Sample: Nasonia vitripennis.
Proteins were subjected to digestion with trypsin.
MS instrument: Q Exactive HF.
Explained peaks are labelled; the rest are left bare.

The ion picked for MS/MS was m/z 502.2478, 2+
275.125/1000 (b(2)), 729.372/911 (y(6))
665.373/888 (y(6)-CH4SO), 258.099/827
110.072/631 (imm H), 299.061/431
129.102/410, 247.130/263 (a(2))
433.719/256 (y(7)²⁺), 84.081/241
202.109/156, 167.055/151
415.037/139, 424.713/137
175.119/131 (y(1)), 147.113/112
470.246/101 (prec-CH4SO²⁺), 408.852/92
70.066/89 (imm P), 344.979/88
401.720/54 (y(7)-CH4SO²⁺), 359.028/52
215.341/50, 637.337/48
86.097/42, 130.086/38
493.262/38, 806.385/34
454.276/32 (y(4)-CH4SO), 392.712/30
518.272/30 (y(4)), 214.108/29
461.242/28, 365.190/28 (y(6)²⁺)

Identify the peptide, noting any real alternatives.
HHPNPM(ox)VR (prob. 0.98)

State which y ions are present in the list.
y1, y4, y6 and y7.

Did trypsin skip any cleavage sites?
Zero missed sites.

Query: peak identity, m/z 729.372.
Assignment for m/z 729.372: y(6), i.e. the last 6 residues (PNPMVR), charge 1+.